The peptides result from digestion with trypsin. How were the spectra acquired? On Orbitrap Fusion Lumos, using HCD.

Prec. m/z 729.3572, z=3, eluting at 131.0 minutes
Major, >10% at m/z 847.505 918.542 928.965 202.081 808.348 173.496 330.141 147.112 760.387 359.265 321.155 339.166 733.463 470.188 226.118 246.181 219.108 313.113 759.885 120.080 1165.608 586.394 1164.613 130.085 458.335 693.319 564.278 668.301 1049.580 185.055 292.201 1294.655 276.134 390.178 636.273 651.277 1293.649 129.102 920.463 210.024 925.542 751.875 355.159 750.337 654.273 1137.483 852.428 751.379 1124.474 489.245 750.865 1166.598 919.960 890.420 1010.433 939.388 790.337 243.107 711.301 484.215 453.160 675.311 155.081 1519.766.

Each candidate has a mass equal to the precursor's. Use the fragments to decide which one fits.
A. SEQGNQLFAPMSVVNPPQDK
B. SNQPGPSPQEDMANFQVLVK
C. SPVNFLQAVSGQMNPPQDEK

Choice B (SNQPGPSPQEDMANFQVLVK).

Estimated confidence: 99%
Fragment annotation: y7 (847.505), y8 (918.542), y17++ (928.965), b2 (202.081), b3 (330.141), y1 (147.112), y13++ isotope (760.387), y3 (359.265), internal PGPS (339.166), y6 (733.463), internal PQED (470.188), internal QP (226.118), y2 (246.181), b3-NH3 (313.113), y13++ (759.885), F immonium (120.080), y10 isotope (1165.608), y5 (586.394), y10 (1164.613), y1-NH3 (130.085), y4 (458.335), internal PGPSPQ (564.278), b7 (668.301), y9 (1049.580), b2-NH3 (185.055), y11 isotope (1294.655), internal FQ (276.134), internal NFQ (390.178), b7-NH3 (651.277), y11 (1293.649), y1-H2O (129.102), y17-NH3++ (920.463), y13-NH3++ isotope (751.875), internal PQE (355.159), internal PSPQED (654.273), b11 (1137.483), y13-NH3++ (751.379), internal NFQV (489.245), y17-H2O++ (919.960), internal NQ (243.107), b5 (484.215), internal PG (155.081)